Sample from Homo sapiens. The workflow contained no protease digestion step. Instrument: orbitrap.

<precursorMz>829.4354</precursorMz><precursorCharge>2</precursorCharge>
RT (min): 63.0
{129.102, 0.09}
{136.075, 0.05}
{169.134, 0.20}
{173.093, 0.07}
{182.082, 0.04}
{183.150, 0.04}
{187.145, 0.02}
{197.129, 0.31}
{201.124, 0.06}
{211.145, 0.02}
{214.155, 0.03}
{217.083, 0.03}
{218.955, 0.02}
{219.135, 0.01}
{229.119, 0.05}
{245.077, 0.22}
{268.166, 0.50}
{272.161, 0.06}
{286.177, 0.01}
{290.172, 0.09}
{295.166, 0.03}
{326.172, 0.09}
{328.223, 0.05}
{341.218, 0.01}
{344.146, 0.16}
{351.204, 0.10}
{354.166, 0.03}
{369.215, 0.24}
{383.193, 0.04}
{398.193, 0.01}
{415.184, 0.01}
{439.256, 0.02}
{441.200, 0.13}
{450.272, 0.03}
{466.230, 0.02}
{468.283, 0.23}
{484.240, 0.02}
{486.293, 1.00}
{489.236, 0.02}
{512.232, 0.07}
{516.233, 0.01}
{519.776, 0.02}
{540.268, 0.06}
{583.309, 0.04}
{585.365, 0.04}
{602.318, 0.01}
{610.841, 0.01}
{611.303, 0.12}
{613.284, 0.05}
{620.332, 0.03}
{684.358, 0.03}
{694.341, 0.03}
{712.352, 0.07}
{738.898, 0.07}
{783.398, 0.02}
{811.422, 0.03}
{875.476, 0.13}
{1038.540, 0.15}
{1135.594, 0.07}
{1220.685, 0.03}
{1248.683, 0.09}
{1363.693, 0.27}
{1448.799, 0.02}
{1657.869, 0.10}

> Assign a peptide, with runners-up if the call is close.
KFKRAEDYPIDLY [99%]

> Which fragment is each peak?
136.08 imm Y, 182.08 y1, 295.17 y2, 519.78 b8²⁺, 602.32 y5-H2O, 620.33 y5, 738.90 b12²⁺, 783.40 y6, 875.48 b7, 1038.54 b8, 1135.59 b9, 1220.69 a10, 1248.68 b10, 1363.69 b11, 1657.87 p